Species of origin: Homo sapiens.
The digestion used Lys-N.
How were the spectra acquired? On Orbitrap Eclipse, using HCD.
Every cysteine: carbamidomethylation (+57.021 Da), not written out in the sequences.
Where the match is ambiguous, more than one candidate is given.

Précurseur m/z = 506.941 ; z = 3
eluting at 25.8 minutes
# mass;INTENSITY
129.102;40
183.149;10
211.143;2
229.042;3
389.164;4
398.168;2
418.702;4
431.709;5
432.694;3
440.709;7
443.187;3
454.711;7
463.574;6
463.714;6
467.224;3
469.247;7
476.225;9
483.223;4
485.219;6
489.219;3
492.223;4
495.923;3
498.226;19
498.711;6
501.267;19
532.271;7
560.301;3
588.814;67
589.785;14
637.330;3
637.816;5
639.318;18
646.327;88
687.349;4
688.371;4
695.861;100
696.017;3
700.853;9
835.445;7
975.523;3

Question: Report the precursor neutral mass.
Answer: From (m/z − 1.00728) × 3 we get 1517.801 Da.

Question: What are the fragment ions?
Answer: 688.371 y6; 835.445 y7; 560.301 y9²⁺; 588.814 y10²⁺; 646.327 y11²⁺; 695.861 y12²⁺; 637.816 y11-NH3²⁺; 687.349 y12-NH3²⁺; 211.143 b2-NH3; 501.267 parent-NH3³⁺

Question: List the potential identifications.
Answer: KVDGQRFGQNRTI - secure, 99%

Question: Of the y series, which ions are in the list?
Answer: y6, y7, y9, y10, y11 and y12.

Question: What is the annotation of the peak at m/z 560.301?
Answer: The peak at m/z 560.301 comes from y9²⁺, that is, the last 9 residues (QRFGQNRTI), charge 2+.

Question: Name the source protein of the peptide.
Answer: CB1 cannabinoid receptor-interacting protein 1 (CNRIP1, Q96F85), residues 26 to 38.